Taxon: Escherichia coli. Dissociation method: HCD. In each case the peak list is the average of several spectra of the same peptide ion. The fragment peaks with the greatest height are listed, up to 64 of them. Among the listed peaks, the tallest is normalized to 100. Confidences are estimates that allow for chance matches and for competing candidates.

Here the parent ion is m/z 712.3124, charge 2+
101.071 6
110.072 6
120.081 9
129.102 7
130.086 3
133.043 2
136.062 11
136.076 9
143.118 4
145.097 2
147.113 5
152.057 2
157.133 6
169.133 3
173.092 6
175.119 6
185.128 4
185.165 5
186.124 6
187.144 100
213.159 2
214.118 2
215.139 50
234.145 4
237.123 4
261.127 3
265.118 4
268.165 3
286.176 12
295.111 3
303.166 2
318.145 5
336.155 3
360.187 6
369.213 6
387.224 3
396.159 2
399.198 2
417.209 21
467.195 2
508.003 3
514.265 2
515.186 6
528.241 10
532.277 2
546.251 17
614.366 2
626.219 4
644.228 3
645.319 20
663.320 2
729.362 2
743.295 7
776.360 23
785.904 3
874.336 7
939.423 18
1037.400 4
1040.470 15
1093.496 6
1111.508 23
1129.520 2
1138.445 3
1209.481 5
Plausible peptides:
* TLATYMVEGGS(+79.97)SK (90%)
* TLATYMVEGGSS(+79.97)K (10%)
The peaks do not settle the modification site.
Elemental formula: C57H95N14O24PS | Share of listed intensity explained: 81% | Order taken from the database: T1-L2, G9-S11
Identified fragments, taking the likeliest candidate: 129.102 -> y(1)-H2O, 130.086 -> y(1)-NH3, 136.076 -> Y immonium, 145.097 -> int(AT-CO), 147.113 -> y(1), 157.133 -> int(LA-CO), 173.092 -> int(AT), 185.128 -> int(LA), 187.144 -> a(2), 215.139 -> b(2), 234.145 -> y(2), 237.123 -> int(TY-CO), 265.118 -> int(TY), 268.165 -> b(3)-H2O, 286.176 -> b(3), 295.111 -> int(YM), 303.166 -> y(3)-H3PO4, 318.145 -> int(ATY-H2O), 336.155 -> int(ATY), 360.187 -> y(4)-H3PO4, 369.213 -> b(4)-H2O, 387.224 -> b(4), 396.159 -> int(TYM), 417.209 -> y(5)-H3PO4, 467.195 -> int(ATYM), 515.186 -> y(5), 532.277 -> b(5)-H2O, 546.251 -> y(6)-H3PO4, 626.219 -> y(6)-H2O, 644.228 -> y(6), 645.319 -> y(7)-H3PO4, 663.320 -> precursor-H3PO4^2, 743.295 -> y(7), 776.360 -> y(8)-H3PO4, 874.336 -> y(8), 939.423 -> y(9)-H3PO4, 1037.400 -> y(9), 1040.470 -> y(10)-H3PO4, 1111.508 -> y(11)-H3PO4, 1138.445 -> y(10), 1209.481 -> y(11)